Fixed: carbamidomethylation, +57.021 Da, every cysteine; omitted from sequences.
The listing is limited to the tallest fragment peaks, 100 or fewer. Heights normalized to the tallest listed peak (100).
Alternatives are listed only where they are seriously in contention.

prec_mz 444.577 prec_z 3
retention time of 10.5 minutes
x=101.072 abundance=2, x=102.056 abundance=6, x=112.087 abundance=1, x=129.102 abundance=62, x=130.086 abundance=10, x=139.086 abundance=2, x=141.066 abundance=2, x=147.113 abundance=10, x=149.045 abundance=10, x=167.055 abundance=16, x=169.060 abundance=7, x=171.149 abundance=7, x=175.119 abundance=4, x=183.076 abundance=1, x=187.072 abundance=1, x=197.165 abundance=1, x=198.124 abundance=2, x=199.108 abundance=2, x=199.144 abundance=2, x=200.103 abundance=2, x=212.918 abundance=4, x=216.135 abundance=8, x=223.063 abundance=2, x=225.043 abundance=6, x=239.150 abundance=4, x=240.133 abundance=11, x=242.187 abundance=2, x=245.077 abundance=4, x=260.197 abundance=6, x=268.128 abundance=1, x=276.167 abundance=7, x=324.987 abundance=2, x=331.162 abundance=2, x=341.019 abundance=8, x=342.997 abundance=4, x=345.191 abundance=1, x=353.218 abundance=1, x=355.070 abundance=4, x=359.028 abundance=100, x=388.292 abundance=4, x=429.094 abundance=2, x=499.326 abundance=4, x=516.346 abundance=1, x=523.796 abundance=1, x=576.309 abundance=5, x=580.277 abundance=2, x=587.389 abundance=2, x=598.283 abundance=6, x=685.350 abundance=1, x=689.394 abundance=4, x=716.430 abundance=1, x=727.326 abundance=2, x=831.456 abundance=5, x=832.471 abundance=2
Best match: EGVSKDEAQKLK
Probability correct: 0.99
Monoisotopic mass: 1330.7092 Da
Share of listed intensity explained: 36%
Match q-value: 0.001
Source protein: Large ribosomal subunit protein bL12 (rplL, A0A1I7NCX2)
Protein positions: 99-110
Measured neutral mass: 1330.709 Da
Order not shown by the fragments: E1-G2, S4-K5
Assigned peaks: 147.11 is y1 +K; 260.20 is y2 +L; 388.29 is y3 +K; 516.35 is y4 +Q; 587.39 is y5 +A; 716.43 is y6 +E; 831.46 is y7 +D; 523.80 is y9++ +SK; 187.07 is b2 +EG; 129.10 is y1-H2O; 130.09 is y1-NH3; 242.19 is y2-H2O; 499.33 is y4-NH3; 169.06 is b2-H2O; 268.13 is b3-H2O; 598.28 is b6-H2O; 727.33 is b7-H2O; 102.06 is a1; 101.07 is imm. Q

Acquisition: Sample from Hyphomicrobium sp. MC8b. Protein digestion was performed with trypsin. What were the spectra measured on? Q Exactive HF.